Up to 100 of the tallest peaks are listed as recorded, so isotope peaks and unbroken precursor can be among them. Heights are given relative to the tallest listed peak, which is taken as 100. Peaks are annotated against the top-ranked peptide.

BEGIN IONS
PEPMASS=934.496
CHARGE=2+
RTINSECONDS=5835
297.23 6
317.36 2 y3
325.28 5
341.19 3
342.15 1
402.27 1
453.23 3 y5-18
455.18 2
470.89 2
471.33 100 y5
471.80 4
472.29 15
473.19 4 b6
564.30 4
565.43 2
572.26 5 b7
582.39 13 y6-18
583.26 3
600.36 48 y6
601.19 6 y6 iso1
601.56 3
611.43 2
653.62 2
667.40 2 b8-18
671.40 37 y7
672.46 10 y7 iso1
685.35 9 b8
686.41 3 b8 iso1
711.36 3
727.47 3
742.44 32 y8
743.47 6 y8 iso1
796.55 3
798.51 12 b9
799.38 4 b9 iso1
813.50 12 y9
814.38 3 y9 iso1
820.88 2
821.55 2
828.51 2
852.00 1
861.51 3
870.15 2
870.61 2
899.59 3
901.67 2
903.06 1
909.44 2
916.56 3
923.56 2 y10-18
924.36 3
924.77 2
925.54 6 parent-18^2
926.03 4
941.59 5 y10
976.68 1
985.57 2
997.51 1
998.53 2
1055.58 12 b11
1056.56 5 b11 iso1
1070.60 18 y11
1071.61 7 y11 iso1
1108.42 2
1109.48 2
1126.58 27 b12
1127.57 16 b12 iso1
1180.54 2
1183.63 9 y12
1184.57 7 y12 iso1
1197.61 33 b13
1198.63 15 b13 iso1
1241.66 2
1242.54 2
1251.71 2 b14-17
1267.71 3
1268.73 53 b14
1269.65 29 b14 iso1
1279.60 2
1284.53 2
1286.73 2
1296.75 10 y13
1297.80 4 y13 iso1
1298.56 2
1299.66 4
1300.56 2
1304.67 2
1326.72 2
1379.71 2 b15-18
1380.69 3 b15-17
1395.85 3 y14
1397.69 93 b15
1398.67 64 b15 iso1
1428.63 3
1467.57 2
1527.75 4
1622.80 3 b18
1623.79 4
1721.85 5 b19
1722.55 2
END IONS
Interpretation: AAAAGMVLLEQAAAEPGAVK
Certainty: 0.99
Lower-ranked matches: none close
Mods: none; Molecular formula: C81H138N22O26S; Monoisotopic mass: 1866.9873 Da; Matched intensity: 84%; Bond coverage: 13 of 19; Protein: peptidylprolyl isomerase (AB1Y20_018434, A0AB34JPW5); Residues: 115-134; Measured neutral mass: 1866.977 Da

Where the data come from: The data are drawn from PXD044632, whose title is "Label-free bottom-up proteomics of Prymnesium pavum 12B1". The sample material stems from Prymnesium parvum. Lyophilized cells lysed in urea/SDS buffer, sonicated, reduced (DTT), alkylated (IAA), trypsin digested; nanoLC C18 (150 mm) 183-min gradient, Orbitrap Fusion positive mode, data-dependent HCD with ion-trap MS2. The proteins had been digested by trypsin. The instrument in this experiment was Orbitrap Fusion; ions were fragmented by CID. Fragment masses are of low resolution, good to about 0.5 m/z.